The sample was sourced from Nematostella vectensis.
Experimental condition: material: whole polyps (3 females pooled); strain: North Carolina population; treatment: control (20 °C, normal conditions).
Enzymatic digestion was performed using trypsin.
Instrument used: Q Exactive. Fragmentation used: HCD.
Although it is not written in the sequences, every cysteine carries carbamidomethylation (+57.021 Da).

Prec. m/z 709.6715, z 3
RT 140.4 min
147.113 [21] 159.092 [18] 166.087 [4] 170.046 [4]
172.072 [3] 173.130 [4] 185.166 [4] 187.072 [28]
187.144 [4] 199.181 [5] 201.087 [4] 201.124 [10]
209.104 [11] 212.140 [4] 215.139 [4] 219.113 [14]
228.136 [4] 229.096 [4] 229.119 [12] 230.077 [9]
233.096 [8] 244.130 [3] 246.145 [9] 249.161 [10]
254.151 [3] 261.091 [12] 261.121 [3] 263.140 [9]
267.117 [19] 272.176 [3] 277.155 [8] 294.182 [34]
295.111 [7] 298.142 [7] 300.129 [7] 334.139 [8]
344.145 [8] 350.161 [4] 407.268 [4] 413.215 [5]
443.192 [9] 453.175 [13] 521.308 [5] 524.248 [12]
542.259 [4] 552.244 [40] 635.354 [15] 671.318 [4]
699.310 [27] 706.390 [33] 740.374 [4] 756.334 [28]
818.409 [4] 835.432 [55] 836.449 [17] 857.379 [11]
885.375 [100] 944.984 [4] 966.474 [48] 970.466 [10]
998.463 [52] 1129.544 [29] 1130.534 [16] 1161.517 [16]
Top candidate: HAEDVFGELYMEANNIFK
Confidence in the match: almost certain
Other candidates: -
Modifications: none | Elemental formula: C96H139N23O30S | Monoisotopic mass: 2125.9779 Da | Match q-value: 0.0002 | Protein's organism: Nematostella vectensis | Measured neutral mass: 2125.993 Da | Order taken from the database: H1-A2, E3-D4
Assignments:
147.113 [21] [y1] 159.092 [18] [?] 166.087 [4] [?] 170.046 [4] [?]
172.072 [3] [?] 173.130 [4] [?] 185.166 [4] [?] 187.072 [28] [int(GE)]
187.144 [4] [?] 199.181 [5] [?] 201.087 [4] [int(AE)] 201.124 [10] [?]
209.104 [11] [b2] 212.140 [4] [?] 215.139 [4] [?] 219.113 [14] [?]
228.136 [4] [int(NI)] 229.096 [4] [int(NN)] 229.119 [12] [?] 230.077 [9] [?]
233.096 [8] [int(ME-CO)] 244.130 [3] [?] 246.145 [9] [?] 249.161 [10] [?]
254.151 [3] [?] 261.091 [12] [int(ME)] 261.121 [3] [?] 263.140 [9] [?]
267.117 [19] [int(YM-CO)] 272.176 [3] [?] 277.155 [8] [y2-NH3] 294.182 [34] [y2]
295.111 [7] [int(YM)] 298.142 [7] [?] 300.129 [7] [int(ANN)] 334.139 [8] [int(FGE)]
344.145 [8] [int(EDV)] 350.161 [4] [b6^2+] 407.268 [4] [y3] 413.215 [5] [int(ANNI)]
443.192 [9] [b8^2+] 453.175 [13] [b4] 521.308 [5] [y4] 524.248 [12] [a5]
542.259 [4] [?] 552.244 [40] [b5] 635.354 [15] [y5] 671.318 [4] [a6]
699.310 [27] [b6] 706.390 [33] [y6] 740.374 [4] [?] 756.334 [28] [b7]
818.409 [4] [y7-NH3] 835.432 [55] [y7] 836.449 [17] [?] 857.379 [11] [a8]
885.375 [100] [b8] 944.984 [4] [?] 966.474 [48] [y8] 970.466 [10] [a9]
998.463 [52] [b9] 1129.544 [29] [y9] 1130.534 [16] [?] 1161.517 [16] [b10]